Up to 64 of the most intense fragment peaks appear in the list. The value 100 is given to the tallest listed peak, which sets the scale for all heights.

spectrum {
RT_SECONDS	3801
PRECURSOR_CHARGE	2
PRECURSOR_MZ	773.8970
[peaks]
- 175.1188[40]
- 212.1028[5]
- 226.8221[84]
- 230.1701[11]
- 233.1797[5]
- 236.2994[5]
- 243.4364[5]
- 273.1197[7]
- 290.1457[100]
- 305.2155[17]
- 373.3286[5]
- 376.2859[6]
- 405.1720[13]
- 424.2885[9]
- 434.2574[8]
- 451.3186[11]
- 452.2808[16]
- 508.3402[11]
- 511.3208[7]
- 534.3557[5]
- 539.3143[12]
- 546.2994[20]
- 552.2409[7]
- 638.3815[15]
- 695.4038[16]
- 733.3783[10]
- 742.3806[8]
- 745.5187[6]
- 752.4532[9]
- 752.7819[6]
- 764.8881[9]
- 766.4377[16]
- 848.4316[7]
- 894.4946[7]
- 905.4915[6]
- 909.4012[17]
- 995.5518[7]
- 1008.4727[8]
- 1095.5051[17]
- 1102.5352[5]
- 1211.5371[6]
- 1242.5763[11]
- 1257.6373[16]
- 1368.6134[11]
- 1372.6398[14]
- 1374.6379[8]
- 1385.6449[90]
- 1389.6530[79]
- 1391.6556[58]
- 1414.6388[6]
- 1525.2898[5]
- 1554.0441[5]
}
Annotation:
y_1 +R	175.12
y_2 +D	290.15
y_3 +D	405.17
y_4 +F	552.24
y_8	909.40
y_9 +V	1008.47
y_10 +S	1095.51
b_1 +(+304.21)-F	452.28
b_2 +S	539.31
b_3 +V	638.38
b_4 +G	695.40
b_5 +A	766.44
b_6 +Q	894.49
b_7 +T	995.55
b_9 +FD	1257.64
y_2-NH3	273.12
a_1	424.29
a_2	511.32
parent-H2O^2	764.89
intact tag	305.22
First choice: (+304.21)-FSVGAQTFDDR
Confidence: very high
Not ruled out: none in contention
Molecular formula: C62[13C]7H104N16[15N]2O22
Error: +3.0 ppm
Share of listed intensity explained: 40%
Cleavages seen: 10 of 10
Precursor neutral mass: 1545.779 Da
Order not fixed by the main ion series: none

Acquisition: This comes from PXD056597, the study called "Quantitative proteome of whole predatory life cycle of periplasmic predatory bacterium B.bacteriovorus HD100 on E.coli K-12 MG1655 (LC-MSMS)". Organism(s): Bdellovibrio bacteriovorus HD100. Sample conditions: strain: HD100 and K-12 MG1655; material: cell pellet; genotype: wild type; medium: Ca/HEPES buffer. Digest: trypsin. Acquisition was done on Orbitrap Fusion Lumos.